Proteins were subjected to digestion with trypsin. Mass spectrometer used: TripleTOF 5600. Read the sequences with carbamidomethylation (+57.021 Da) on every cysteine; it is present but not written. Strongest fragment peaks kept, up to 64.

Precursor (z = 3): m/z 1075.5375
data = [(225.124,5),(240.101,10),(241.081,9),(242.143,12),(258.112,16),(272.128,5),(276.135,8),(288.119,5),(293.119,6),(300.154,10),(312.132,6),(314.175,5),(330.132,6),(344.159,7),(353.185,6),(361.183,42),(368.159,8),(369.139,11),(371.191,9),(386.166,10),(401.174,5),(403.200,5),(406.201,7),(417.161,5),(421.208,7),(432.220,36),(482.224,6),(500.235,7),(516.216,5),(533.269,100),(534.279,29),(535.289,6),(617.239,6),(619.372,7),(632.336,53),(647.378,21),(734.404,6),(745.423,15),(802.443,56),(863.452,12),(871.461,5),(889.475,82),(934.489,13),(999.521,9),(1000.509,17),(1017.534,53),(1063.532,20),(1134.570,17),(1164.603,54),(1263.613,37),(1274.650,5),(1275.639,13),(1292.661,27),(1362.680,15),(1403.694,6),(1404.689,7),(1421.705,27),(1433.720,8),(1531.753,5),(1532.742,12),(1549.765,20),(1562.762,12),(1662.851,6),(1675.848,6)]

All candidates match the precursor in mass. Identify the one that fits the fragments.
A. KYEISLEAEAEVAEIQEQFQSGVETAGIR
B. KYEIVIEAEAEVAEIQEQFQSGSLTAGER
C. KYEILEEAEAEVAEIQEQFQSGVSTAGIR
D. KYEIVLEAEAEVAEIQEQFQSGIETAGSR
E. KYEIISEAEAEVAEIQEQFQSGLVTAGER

Pick E, KYEIISEAEAEVAEIQEQFQSGLVTAGER. Matches among the b and y ions: 20 for A, 5 for B, 3 for C, 2 for D and 25 for E.

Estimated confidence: confident
Peak assignments: internal-QF 276.14, internal-SEA 288.12, internal-AEV 300.15, internal-EAE 330.13, y_3-NH3+ 344.16, internal-EIQ-H2O 353.19, y_3+ 361.18, internal-QEQ-H2O 368.16, internal-EIQ 371.19, internal-QEQ 386.17, b_3-H2O+ 403.20, internal-YEI 406.20, internal-SEAE 417.16, b_3+ 421.21, y_4+ 432.22, internal-EIQE 500.24, y_5+ 533.27, y_6+ 632.34, b_5+ 647.38, b_6+ 734.40, y_7+ 745.42, y_8+ 802.44, b_7+ 863.45, y_9-H2O+ 871.46, y_9+ 889.48, b_8+ 934.49, y_10-H2O+ 999.52, y_10-NH3+ 1000.51, y_10+ 1017.53, b_9+ 1063.53, b_10+ 1134.57, y_11+ 1164.60, b_11+ 1263.61, y_12-H2O+ 1274.65, y_12-NH3+ 1275.64, y_12+ 1292.66, b_12+ 1362.68, y_13-H2O+ 1403.69, y_13-NH3+ 1404.69, y_13+ 1421.71, b_13+ 1433.72, y_14-H2O+ 1531.75, y_14-NH3+ 1532.74, y_14+ 1549.77, b_14+ 1562.76, y_15+ 1662.85, b_15+ 1675.85